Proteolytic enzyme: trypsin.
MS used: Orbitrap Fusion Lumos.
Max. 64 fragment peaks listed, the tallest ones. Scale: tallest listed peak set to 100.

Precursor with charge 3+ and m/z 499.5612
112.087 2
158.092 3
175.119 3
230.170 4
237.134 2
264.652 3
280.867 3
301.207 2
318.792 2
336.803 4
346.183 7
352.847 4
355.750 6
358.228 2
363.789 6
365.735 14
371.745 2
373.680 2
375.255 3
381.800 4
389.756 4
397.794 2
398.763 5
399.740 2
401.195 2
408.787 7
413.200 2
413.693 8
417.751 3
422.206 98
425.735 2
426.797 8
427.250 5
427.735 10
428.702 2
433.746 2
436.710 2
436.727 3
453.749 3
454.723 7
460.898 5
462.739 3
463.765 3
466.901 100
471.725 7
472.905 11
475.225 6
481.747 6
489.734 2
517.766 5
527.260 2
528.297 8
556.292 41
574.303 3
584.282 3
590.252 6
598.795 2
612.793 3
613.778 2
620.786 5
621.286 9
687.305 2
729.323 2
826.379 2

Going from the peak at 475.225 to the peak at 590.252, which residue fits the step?
Spacing 115.027 -> aspartate (D), residue mass 115.027.

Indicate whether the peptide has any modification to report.
Yes - a TMT 6/10/11-plex tag on the N-terminus and phosphorylation on S3.

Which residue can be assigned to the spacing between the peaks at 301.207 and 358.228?
A residue mass of 57.021, that of glycine (G), matches the observed gap of 57.021.

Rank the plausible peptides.
[TMT6plex]-AGS[Phospho]EPRDEGGGR
Match confidence: 99%
Other possibilities: -

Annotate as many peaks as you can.
precursor-H3PO4 3+ at 466.90, y8 2+ at 422.21, b4-H3PO4 at 556.29, y8-NH3 2+ at 413.69, y4 at 346.18, y5 at 475.23, y6 at 590.25, b3-H3PO4 at 427.25, whole tag at 230.17, b7-H3PO4 2+ at 462.74, b10-H3PO4 2+ at 584.28, y1 at 175.12, b11-H3PO4 2+ at 612.79, y1-NH3 at 158.09, y8-NH3 at 826.38, immonium R-NH3 at 112.09, b1 at 301.21, y7-NH3 at 729.32, b2 at 358.23, y8-H2O 2+ at 413.20, y7 2+ at 373.68, b8-H3PO4 2+ at 527.26

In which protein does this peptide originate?
CXXC-type zinc finger protein 1 (Cxxc1, Q9CWW7), residues 98 to 109.

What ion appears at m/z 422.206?
Peak at m/z 422.206, assigned y8 2+: the last 8 residues (PRDEGGGR), charge 2+.

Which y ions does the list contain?
y1, y4, y5, y6, y7 and y8.

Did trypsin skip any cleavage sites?
1 left uncut: after R6.